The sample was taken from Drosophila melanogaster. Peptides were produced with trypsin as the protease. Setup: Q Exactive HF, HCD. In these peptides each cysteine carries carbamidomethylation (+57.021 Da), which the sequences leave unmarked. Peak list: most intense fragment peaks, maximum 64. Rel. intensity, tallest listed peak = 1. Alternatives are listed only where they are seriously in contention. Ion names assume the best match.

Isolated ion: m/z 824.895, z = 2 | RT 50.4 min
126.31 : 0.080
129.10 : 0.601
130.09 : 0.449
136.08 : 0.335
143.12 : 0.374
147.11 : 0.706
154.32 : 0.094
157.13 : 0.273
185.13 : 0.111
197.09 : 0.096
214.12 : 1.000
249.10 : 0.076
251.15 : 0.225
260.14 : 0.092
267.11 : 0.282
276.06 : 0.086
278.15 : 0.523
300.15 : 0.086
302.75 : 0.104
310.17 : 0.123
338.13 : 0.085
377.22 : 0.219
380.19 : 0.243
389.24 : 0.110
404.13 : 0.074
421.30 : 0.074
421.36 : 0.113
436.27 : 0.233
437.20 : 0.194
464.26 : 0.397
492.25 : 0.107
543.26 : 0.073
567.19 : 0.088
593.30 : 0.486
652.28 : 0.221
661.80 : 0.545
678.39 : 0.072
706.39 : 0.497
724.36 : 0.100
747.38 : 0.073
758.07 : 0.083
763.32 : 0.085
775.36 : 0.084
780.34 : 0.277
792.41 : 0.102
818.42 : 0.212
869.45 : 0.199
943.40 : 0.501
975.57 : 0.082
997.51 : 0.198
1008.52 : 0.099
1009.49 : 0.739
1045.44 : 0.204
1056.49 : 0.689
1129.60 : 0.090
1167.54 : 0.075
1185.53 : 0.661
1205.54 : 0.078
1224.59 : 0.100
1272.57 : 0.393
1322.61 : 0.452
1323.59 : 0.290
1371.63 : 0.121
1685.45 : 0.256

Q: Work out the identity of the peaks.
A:
y1 147.11
y2 278.15
y3 377.22
y4 492.25
y5 652.28
y6 780.34
y7 943.40
y8 1056.49
y9 1185.53
y10^2 661.80
y12^2 775.36
b2 214.12
b4 464.26
b5 593.30
b6 706.39
b7 869.45
b8 997.51
b10 1272.57
b11 1371.63
y1-H2O 129.10
y1-NH3 130.09
y2-H2O 260.14
y6-NH3 763.32
b2-NH3 197.09
b3-NH3 310.17
a4 436.27
a6 678.39
int(HE-H2O) 249.10
int(IH) 251.15
int(HE) 267.11
int(CD) 276.06
int(IHE) 380.19
int(QCD) 404.13
int(HELY) 543.26
int(YQCD) 567.19
imm(Y) 136.08

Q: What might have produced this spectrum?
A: VNIHELYQCDVMK (confidence 0.99)

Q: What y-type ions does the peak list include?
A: y1, y2, y3, y4, y5, y6, y7, y8, y9, y10 and y12.